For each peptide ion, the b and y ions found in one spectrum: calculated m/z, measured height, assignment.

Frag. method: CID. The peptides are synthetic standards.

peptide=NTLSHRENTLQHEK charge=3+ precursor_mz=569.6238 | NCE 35
216.098	70	b2
276.155	30	y2
329.182	30	b3
413.214	30	y3
416.214	20	b4
419.712	20	b7(2+)
476.733	30	b8(2+)
527.257	70	b9(2+)
541.273	40	y4
553.273	20	b5
577.799	60	y9(2+)
583.799	10	b10(2+)
646.329	150	y10(2+)
647.829	50	b11(2+)
654.357	30	y5
689.845	649	y11(2+)
716.358	110	b12(2+)
746.387	999	y12(2+)
755.405	20	y6
780.879	270	b13(2+)
796.911	50	y13(2+)
869.448	20	y7

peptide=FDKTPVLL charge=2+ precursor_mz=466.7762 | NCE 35
132.102	20	y1
245.186	430	y2
246.626	40	b4(2+)
263.103	150	b2
344.254	40	y3
391.198	50	b3
393.242	10	y7(2+)
401.229	999	b7(2+)
441.307	90	y4
492.245	80	b4
542.355	50	y5
670.450	400	y6
688.366	719	b6
785.477	60	y7
801.451	779	b7

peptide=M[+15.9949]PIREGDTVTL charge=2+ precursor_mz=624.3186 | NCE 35
233.150	290	y2
245.095	10	b2
332.218	20	y3
358.180	50	b3
408.189	20	b7(2+)
433.266	30	y4
458.713	130	b8(2+)
502.275	10	y9(2+)
508.247	340	b9(2+)
514.281	40	b4
550.801	110	y10(2+)
558.771	999	b10(2+)
605.314	20	y6
643.323	50	b5
700.345	20	b6
734.357	30	y7
815.372	90	b7
890.458	80	y8
916.419	60	b8
1003.542	20	y9
1015.488	490	b9
1116.535	10	b10

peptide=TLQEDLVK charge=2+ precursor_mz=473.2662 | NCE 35
147.113	20	y1
215.139	240	b2
246.181	10	y2
343.198	20	b3
359.265	20	y3
366.200	140	y6(2+)
422.742	40	y7(2+)
603.335	160	y5
700.351	10	b6
731.393	999	y6
799.420	40	b7

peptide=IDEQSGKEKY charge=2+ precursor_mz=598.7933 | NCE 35
182.081	50	y1
229.118	220	b2
310.176	190	y2
312.671	10	y5(2+)
356.187	30	y6(2+)
358.161	140	b3
420.217	30	y7(2+)
439.219	130	y3
444.209	40	b8(2+)
484.738	999	y8(2+)
486.219	120	b4
508.256	819	b9(2+)
542.251	440	y9(2+)
567.314	649	y4
573.251	110	b5
624.335	230	y5
630.273	10	b6
711.367	440	y6
758.368	170	b7
839.426	150	y7
887.411	420	b8
968.468	210	y8
1015.505	130	b9
1083.495	80	y9

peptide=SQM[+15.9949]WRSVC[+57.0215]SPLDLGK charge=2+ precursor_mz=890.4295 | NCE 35
317.218	827	y3
363.133	69	b3
432.245	310	y4
445.226	103	y8(2+)
526.226	69	b8(2+)
538.276	69	y10(2+)
545.329	69	y5
549.213	34	b4
569.742	69	b9(2+)
616.327	69	y11(2+)
618.268	69	b10(2+)
642.382	758	y6
674.810	69	b11(2+)
705.314	172	b5
709.366	138	y12(2+)
729.414	448	y7
732.324	241	b12(2+)
782.884	138	y13(2+)
788.866	138	b13(2+)
792.346	138	b6
817.377	207	b14(2+)
846.913	482	y14(2+)
988.513	138	y9
1051.445	413	b8
1075.545	344	y10
1138.477	723	b9
1231.646	69	y11
1235.530	34	b10
1348.614	241	b11
1417.726	69	y12
1463.641	999	b12
1576.725	344	b13
1633.746	103	b14

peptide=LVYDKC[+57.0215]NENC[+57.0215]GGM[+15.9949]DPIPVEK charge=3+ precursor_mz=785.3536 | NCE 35
276.155	50	y2
375.224	20	y3
376.223	30	b3
472.277	999	y4
472.742	240	y8(2+)
491.250	20	b4
511.734	10	b8(2+)
585.361	10	y5
609.778	100	y11(2+)
619.345	30	b5
648.771	100	b10(2+)
666.800	120	y12(2+)
677.282	10	b11(2+)
682.413	260	y6
705.792	10	b12(2+)
731.321	80	y13(2+)
779.376	20	b6
797.440	120	y7
836.824	200	b14(2+)
868.358	30	y15(2+)
885.350	20	b15(2+)
893.419	40	b7
932.405	100	y16(2+)
941.892	799	b16(2+)
944.476	60	y8
989.919	140	y17(2+)
1001.497	50	y9
1022.461	110	b8
1039.953	120	b18(2+)
1058.519	130	y10
1071.450	989	y18(2+)
1104.474	140	b19(2+)
1120.985	40	y19(2+)
1136.504	80	b9
1218.549	30	y11
1296.535	30	b10
1461.635	20	y13

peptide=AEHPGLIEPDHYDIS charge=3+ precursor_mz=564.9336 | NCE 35
359.698	27	b7(2+)
424.219	243	b8(2+)
488.206	13	y8(2+)
492.220	27	b5
530.259	27	b10(2+)
605.304	27	b6
718.388	40	b7
737.833	162	b13(2+)
794.376	999	b14(2+)
846.363	95	y7
847.431	95	b8

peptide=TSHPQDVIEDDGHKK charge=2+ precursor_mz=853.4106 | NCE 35
275.208	20	y2
326.146	200	b3
412.267	30	y3
439.722	30	b8(2+)
469.288	320	y4
471.238	10	y8(2+)
551.257	90	b5
561.757	20	b10(2+)
578.286	10	y10(2+)
584.315	350	y5
619.270	10	b11(2+)
642.315	20	y11(2+)
647.781	30	b12(2+)
666.284	160	b6
690.841	519	y12(2+)
699.342	170	y6
716.310	60	b13(2+)
759.371	729	y13(2+)
765.353	130	b7
780.358	999	b14(2+)
802.887	30	y14(2+)
828.385	130	y7
878.437	100	b8
941.469	140	y8
1007.479	130	b9
1040.537	240	y9
1122.506	330	b10
1155.564	100	y10
1237.533	390	b11
1283.623	80	y11
1294.555	30	b12
1380.675	959	y12
1431.614	100	b13
1559.708	20	b14